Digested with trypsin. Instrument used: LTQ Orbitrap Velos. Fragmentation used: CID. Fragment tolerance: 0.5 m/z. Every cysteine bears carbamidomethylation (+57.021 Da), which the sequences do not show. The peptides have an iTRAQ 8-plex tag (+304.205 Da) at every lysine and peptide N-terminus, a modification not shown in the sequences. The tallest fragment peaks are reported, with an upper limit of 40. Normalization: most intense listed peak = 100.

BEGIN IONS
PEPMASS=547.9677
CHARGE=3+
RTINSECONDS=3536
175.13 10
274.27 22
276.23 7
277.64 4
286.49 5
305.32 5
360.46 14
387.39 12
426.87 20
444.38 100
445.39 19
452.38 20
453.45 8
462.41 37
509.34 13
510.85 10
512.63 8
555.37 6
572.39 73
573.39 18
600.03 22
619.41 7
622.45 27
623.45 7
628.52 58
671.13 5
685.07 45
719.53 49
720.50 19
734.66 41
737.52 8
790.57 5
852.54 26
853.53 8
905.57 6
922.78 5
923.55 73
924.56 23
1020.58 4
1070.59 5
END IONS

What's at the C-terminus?
That is arginine (R).

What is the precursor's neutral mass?
Using (m/z − 1.00728) × 3, the mass is 1640.881 Da.

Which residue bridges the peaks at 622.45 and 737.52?
Gap 115.07: aspartate (D), residue mass 115.03.

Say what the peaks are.
y1 +R at 175.13, y2 +V at 274.27, y3 +L at 387.39, y4 +G at 444.38, y5 +Q at 572.39, y6 +F at 719.53, y6²⁺ at 360.46, y7 +A at 790.57, y9 +DD at 1020.58, y9²⁺ at 510.85, b1 +F at 452.38, b2 +G at 509.34, b3 +I at 622.45, b4 +D at 737.52, b5 +D at 852.54, b5²⁺ at 426.87, b6 +A at 923.55, b6²⁺ at 462.41, b7 +F at 1070.59, b8²⁺ +Q at 600.03, b9²⁺ +G at 628.52, b10²⁺ +L at 685.07, b11²⁺ +V at 734.66, y5-NH3 at 555.37, b9-H2O²⁺ at 619.41, y4+i at 445.39, y5+i at 573.39, b3+i at 623.45, y6+i at 720.50, b5+i at 853.53, b6+i at 924.56

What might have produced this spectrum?
FGIDDAFQGLVR (very strong, 99%)

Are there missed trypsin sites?
The peptide contains none.

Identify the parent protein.
GTP-binding protein Rit2 (Rit2, Q5BJQ5, Rattus norvegicus), residues 168 to 179.

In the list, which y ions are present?
y1, y2, y3, y4, y5, y6, y7 and y9.